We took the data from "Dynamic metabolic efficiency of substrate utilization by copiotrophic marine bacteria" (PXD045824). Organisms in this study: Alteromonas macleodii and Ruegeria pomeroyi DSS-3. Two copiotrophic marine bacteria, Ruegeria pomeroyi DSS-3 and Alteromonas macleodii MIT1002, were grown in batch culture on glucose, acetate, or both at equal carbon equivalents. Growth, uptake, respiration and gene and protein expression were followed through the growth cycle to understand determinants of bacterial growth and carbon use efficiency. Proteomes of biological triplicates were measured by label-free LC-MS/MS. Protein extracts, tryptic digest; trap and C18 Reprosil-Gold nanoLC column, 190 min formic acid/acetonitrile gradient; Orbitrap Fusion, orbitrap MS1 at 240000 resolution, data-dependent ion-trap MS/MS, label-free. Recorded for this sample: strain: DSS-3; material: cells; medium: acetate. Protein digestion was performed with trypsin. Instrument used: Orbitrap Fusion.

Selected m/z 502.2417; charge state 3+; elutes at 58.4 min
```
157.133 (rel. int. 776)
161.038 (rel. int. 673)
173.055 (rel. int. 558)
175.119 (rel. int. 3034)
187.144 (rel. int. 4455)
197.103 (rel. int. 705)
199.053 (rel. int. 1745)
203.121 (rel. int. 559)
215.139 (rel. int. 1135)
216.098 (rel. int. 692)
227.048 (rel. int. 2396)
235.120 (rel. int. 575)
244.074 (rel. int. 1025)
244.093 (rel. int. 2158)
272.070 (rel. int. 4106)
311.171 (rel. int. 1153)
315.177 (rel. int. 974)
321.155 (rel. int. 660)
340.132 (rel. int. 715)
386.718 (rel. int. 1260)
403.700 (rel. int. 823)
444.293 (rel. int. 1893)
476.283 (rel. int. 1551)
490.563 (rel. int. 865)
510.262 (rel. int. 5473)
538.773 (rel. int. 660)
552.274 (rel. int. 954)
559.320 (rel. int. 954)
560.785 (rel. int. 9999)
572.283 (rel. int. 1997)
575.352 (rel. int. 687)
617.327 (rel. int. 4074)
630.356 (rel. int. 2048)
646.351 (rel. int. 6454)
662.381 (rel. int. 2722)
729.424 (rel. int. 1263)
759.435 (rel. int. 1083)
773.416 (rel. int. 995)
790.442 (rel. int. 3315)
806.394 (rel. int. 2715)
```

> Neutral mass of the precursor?
Computed: 1503.703 Da. Method: (m/z − 1.00728) × 3.

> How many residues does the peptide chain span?
12 residues long.

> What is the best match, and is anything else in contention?
C(cam)Q(-nh3)LTGRPHAYYR
Confidence: very likely, 90%

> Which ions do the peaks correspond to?
175.119 y1
187.144 int LT-CO
215.139 int LT
235.120 int PH
244.074 a2
272.070 b2
315.177 int TGR
321.155 y2-NH3
403.700 y6^2
510.262 y8^2
552.274 y9-NH3^2
560.785 y9^2
572.283 y4
617.327 y10^2
806.394 y6